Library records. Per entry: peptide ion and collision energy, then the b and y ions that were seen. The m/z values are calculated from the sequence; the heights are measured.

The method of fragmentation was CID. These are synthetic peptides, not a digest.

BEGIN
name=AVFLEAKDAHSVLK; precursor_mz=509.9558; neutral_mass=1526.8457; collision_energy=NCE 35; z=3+
# mass/charge Intensity ion
147.11 0.012 y1
171.11 0.287 b2
180.14 0.003 y3^2
260.20 0.038 y2
292.18 0.102 y5^2
318.18 0.315 b3
327.70 1.000 y6^2
359.27 0.033 y3
380.22 0.013 b7^2
385.21 0.090 y7^2
431.27 0.058 b4
437.74 0.021 b8^2
446.30 0.233 y4
449.26 0.063 y8^2
473.26 0.029 b9^2
484.78 0.423 y9^2
541.79 0.116 b10^2
549.30 0.374 y10^2
560.31 0.055 b5
583.36 0.086 y5
585.30 0.048 b11^2
605.84 0.828 y11^2
631.34 0.041 b6
634.84 0.070 b12^2
654.39 0.070 y6
691.38 0.243 b13^2
728.91 0.235 y13^2
759.44 0.026 b7
769.42 0.122 y7
874.47 0.435 b8
897.52 0.018 y8
945.50 0.034 b9
968.55 0.044 y9
1082.56 0.004 b10
1097.59 0.020 y10
1268.66 0.001 b12
END

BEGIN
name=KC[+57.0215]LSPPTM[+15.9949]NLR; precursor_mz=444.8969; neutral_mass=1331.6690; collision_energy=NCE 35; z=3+
# mass/charge Intensity ion
145.07 0.002 b2^2
175.12 0.090 y1
245.13 0.035 b4^2
275.14 0.075 y4^2
288.20 0.141 y2
289.13 0.086 b2
293.65 0.183 b5^2
325.67 0.007 y5^2
342.18 0.137 b6^2
374.19 0.088 y6^2
392.70 0.253 b7^2
402.22 0.482 b3
402.25 0.482 y3
422.72 0.821 y7^2
466.22 0.371 b8^2
466.24 0.371 y8^2
489.25 1.000 b4
523.24 0.058 b9^2
549.28 0.311 y4
579.79 0.135 b10^2
586.30 0.279 b5
602.79 0.134 y10^2
650.33 0.147 y5
747.38 0.134 y6
784.40 0.019 b7
844.43 0.002 y7
931.44 0.003 b8
931.47 0.003 y8
1044.55 0.001 y9
END

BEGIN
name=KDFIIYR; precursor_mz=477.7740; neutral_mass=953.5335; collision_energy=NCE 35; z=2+
# mass/charge Intensity ion
175.12 0.033 y1
244.13 0.068 b2
338.18 0.088 y2
356.21 0.012 y5^2
391.20 0.045 b3
413.73 0.004 y6^2
451.27 0.254 y3
504.28 0.035 b4
564.35 0.196 y4
617.37 0.030 b5
711.42 0.545 y5
780.43 0.031 b6
826.45 1.000 y6
END

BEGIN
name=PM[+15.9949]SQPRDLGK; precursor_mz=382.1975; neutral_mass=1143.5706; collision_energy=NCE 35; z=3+
# mass/charge Intensity ion
147.11 0.079 y1
159.11 0.001 y3^2
204.13 0.035 y2
245.10 0.102 b2
294.68 0.002 y5^2
317.22 0.758 y3
332.13 0.036 b3
343.20 0.095 y6^2
357.17 0.066 b6^2
407.23 0.028 y7^2
414.69 1.000 b7^2
432.25 0.035 y4
450.75 0.361 y8^2
460.19 0.044 b4
471.23 0.092 b8^2
499.74 0.185 b9^2
524.27 0.330 y9^2
557.24 0.025 b5
588.35 0.003 y5
685.40 0.045 y6
713.34 0.009 b6
813.46 0.003 y7
828.37 0.002 b7
900.49 0.001 y8
END

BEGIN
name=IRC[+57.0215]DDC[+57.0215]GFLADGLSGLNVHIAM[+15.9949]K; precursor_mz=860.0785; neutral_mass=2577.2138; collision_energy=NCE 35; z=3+
# mass/charge Intensity ion
270.19 0.017 b2
273.13 0.003 b4^2
294.15 0.030 y2
365.19 0.114 y3
430.22 0.045 b3
439.17 0.025 b7^2
471.27 0.036 y8^2
478.27 0.085 y4
512.70 0.064 b8^2
543.29 0.165 y10^2
545.25 0.052 b4
569.24 0.099 b9^2
604.76 0.033 b10^2
615.33 0.233 y5
628.34 0.182 y12^2
660.28 0.159 b5
662.28 0.072 b11^2
690.79 0.160 b12^2
714.40 0.191 y6
721.38 0.296 y14^2
747.33 0.236 b13^2
790.85 0.125 b14^2
819.36 0.183 b15^2
820.31 0.152 b6
828.44 0.447 y7
851.45 1.000 y16^2
877.33 0.078 b7
932.92 0.129 b17^2
941.52 0.119 y8
982.45 0.236 b18^2
998.55 0.245 y9
1017.49 0.079 y19^2
1024.40 0.192 b8
1050.98 0.165 b19^2
1085.58 0.362 y10
1107.53 0.438 b20^2
1137.48 0.141 b9
1143.04 0.231 b21^2
1155.02 0.093 y21^2
1198.66 0.048 y11
1208.52 0.093 b10
1216.56 0.210 b22^2
1255.68 0.070 y12
1323.55 0.184 b11
1370.71 0.033 y13
1380.57 0.085 b12
1441.75 0.015 y14
1493.65 0.104 b13
1554.83 0.025 y15
1580.68 0.047 b14
1750.79 0.007 b16
1963.90 0.010 b18
END

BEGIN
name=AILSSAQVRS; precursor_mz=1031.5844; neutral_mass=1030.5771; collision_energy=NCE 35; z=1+
# mass/charge Intensity ion
298.21 0.008 b3
361.22 0.016 y3
385.24 0.020 b4
472.28 0.039 b5
489.28 0.030 y4
543.31 0.094 b6
560.32 0.070 y5
647.35 0.067 y6
671.37 0.096 b7
734.38 0.069 y7
770.44 0.115 b8
847.46 0.062 y8
926.54 1.000 b9
960.55 0.023 y9
END

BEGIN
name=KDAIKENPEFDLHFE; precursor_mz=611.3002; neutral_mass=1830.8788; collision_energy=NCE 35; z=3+
# mass/charge Intensity ion
216.60 0.001 y3^2
244.13 0.032 b2
273.14 0.001 y4^2
295.13 0.177 y2
315.17 0.007 b3
343.20 0.003 b6^2
400.22 0.020 b7^2
404.19 0.006 y6^2
428.25 0.067 b4
432.19 0.066 y3
448.75 0.010 b8^2
468.71 0.005 y7^2
513.27 0.496 b9^2
545.27 0.287 y4
556.35 0.093 b5
574.26 0.021 y9^2
586.80 0.027 b10^2
638.78 0.004 y10^2
644.31 0.321 b11^2
660.30 0.088 y5
685.39 0.023 b6
700.86 0.175 b12^2
702.83 0.083 y11^2
759.37 0.056 y12^2
769.39 0.666 b13^2
794.89 0.235 y13^2
799.43 0.080 b7
807.37 0.240 y6
842.92 0.027 b14^2
852.40 1.000 y14^2
896.48 0.004 b8
936.41 0.033 y7
1025.53 0.005 b9
1033.46 0.103 y8
1147.51 0.022 y9
1172.59 0.001 b10
1276.55 0.018 y10
1287.62 0.002 b11
1400.71 0.008 b12
1404.64 0.006 y11
1517.73 0.001 y12
END

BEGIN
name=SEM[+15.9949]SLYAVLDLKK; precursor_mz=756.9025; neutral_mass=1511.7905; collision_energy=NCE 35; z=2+
# mass/charge Intensity ion
217.08 0.009 b2
275.21 0.052 y2
358.24 0.018 y6^2
364.12 0.082 b3
388.29 0.155 y3
393.76 0.014 y7^2
451.15 0.060 b4
475.29 0.020 y8^2
503.32 0.257 y4
564.23 0.140 b5
575.35 0.051 y10^2
616.40 0.344 y5
648.87 0.481 y11^2
683.85 0.069 b12^2
713.39 0.292 y12^2
715.47 0.429 y6
727.30 0.276 b6
786.51 0.608 y7
798.33 0.072 b7
897.40 0.113 b8
949.57 1.000 y8
1010.49 0.092 b9
1062.66 0.190 y9
1125.51 0.091 b10
1149.69 0.262 y10
1238.60 0.053 b11
1296.72 0.067 y11
1366.69 0.026 b12
END

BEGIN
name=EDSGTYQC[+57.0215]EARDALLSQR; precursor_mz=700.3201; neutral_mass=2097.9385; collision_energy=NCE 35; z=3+
# mass/charge Intensity ion
245.08 0.031 b2
303.18 0.055 y2
308.69 0.010 y5^2
332.11 0.018 b3
344.21 0.024 y6^2
389.13 0.009 b4
390.21 0.502 y3
479.78 0.097 y8^2
490.18 0.025 b5
503.29 0.789 y4
515.29 0.194 y9^2
579.81 0.185 y10^2
616.38 0.394 y5
653.24 0.041 b6
659.83 0.755 y11^2
687.41 0.094 y6
723.86 0.869 y12^2
742.29 0.107 b13^2
781.30 0.168 b7
798.83 0.080 b14^2
802.44 0.094 y7
805.39 1.000 y13^2
855.38 0.217 b15^2
855.92 0.217 y14^2
884.43 0.261 y15^2
898.89 0.035 b16^2
927.94 0.438 y16^2
958.54 0.008 y8
962.92 0.028 b17^2
985.46 0.028 y17^2
1029.58 0.002 y9
1070.37 0.017 b9
1141.41 0.011 b10
1158.62 0.010 y10
END

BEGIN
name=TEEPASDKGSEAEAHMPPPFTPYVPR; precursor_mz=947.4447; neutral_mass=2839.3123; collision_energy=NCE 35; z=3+
# mass/charge Intensity ion
267.66 0.001 y4^2
272.17 0.003 y2
316.18 0.006 y5^2
360.14 0.012 b3
371.24 0.015 y3
429.70 0.003 b8^2
440.24 0.009 y7^2
457.19 0.014 b4
458.21 0.006 b9^2
488.77 0.027 y8^2
528.23 0.020 b5
534.30 0.015 y4
537.29 0.153 y9^2
585.82 0.265 y10^2
615.26 0.029 b6
631.36 0.098 y5
651.34 0.022 y11^2
666.28 0.014 b13^2
701.80 0.023 b14^2
730.29 0.026 b7
732.40 0.049 y6
755.39 0.042 y13^2
770.33 0.420 b15^2
835.85 1.000 b16^2
855.43 0.089 y15^2
858.38 0.065 b8
879.47 0.032 y7
884.38 0.107 b17^2
919.95 0.058 y16^2
963.46 0.004 y17^2
976.53 0.107 y8
981.43 0.011 b19^2
991.98 0.025 y18^2
1002.44 0.009 b10
1056.02 0.073 y19^2
1073.58 0.103 y9
1105.49 0.014 b21^2
1113.54 0.033 y20^2
1131.48 0.023 b11
1154.02 0.030 b22^2
1157.05 0.004 y21^2
1170.63 0.918 y10
1192.57 0.019 y22^2
1202.52 0.011 b12
1235.55 0.008 b23^2
1285.08 0.025 b24^2
1301.67 0.074 y11
1305.62 0.024 y24^2
1331.56 0.047 b13
1333.61 0.025 b25^2
1402.60 0.072 b14
1438.73 0.015 y12
1509.77 0.009 y13
1539.66 0.020 b15
1638.81 0.003 y14
1670.70 0.161 b16
1709.85 0.001 y15
1767.75 0.001 b17
END

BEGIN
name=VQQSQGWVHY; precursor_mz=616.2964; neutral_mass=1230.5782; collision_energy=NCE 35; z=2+
# mass/charge Intensity ion
182.08 0.014 y1
228.13 0.402 b2
319.14 0.197 y2
356.19 0.188 b3
395.19 0.008 y6^2
418.21 0.228 y3
438.70 0.015 y7^2
443.22 0.081 b4
502.73 0.180 y8^2
525.76 0.264 b9^2
566.76 0.204 y9^2
571.28 0.175 b5
604.29 0.178 y4
628.30 0.045 b6
661.31 0.579 y5
789.37 0.130 y6
814.38 0.099 b7
876.40 0.630 y7
913.45 0.088 b8
1004.46 1.000 y8
1050.51 0.034 b9
1132.52 0.004 y9
END